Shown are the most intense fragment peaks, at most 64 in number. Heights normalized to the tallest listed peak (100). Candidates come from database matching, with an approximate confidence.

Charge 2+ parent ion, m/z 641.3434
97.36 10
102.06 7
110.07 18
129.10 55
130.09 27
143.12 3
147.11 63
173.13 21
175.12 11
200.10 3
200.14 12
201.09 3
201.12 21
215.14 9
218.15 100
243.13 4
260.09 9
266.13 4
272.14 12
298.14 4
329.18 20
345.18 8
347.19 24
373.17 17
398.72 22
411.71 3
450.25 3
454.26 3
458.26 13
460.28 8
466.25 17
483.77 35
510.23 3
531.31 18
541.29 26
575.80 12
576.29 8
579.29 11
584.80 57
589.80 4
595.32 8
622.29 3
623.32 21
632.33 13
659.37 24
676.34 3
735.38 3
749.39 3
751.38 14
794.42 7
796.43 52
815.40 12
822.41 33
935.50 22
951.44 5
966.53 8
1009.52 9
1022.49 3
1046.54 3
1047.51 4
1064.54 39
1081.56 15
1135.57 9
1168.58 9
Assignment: LSDGLHQAIEAK
Estimated confidence: 99%
Close rivals: -
Monoisotopic mass: 1280.6725 Da
Mass error: -0.2 ppm
Taxon: Paracoccus denitrificans
Neutral mass: 1280.672 Da
Peak labels:
m/z 218.15: y2
m/z 147.11: y1
m/z 584.80: y11^2
m/z 129.10: y1-H2O
m/z 796.43: y7
m/z 1064.54: b10
m/z 483.77: y9^2
m/z 822.41: b8
m/z 130.09: y1-NH3
m/z 541.29: y10^2
m/z 347.19: y3
m/z 659.37: y6
m/z 398.72: y7^2
m/z 935.50: b9
m/z 201.12: b2
m/z 623.32: b6
m/z 173.13: a2
m/z 329.18: y3-H2O
m/z 110.07: Imm-H
m/z 531.31: y5
m/z 373.17: b4
m/z 1081.56: y10
m/z 751.38: b7
m/z 200.14: y2-H2O
m/z 575.80: y11-H2O^2
m/z 1168.58: y11
m/z 1135.57: b11
m/z 215.14: int. IE-CO
m/z 260.09: int. SDG
m/z 576.29: y11-NH3^2
m/z 595.32: a6
m/z 460.28: y4
m/z 966.53: y9
m/z 345.18: a4
m/z 794.42: a8
m/z 102.06: Imm-E
m/z 243.13: int. IE
m/z 298.14: b3-H2O
m/z 266.13: int. HQ
m/z 1047.51: b10-NH3
m/z 201.09: int. EA
m/z 200.10: int. QA
m/z 411.71: b8^2
m/z 450.25: int. LHQA

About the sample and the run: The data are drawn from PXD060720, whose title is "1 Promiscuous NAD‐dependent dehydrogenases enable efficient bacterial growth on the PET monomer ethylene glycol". Taxonomy: Paracoccus denitrificans SD1. Sample conditions: material: cells. Protein cleavage by trypsin. The measurements used Orbitrap Exploris 480 as the mass spectrometer and HCD for fragmentation.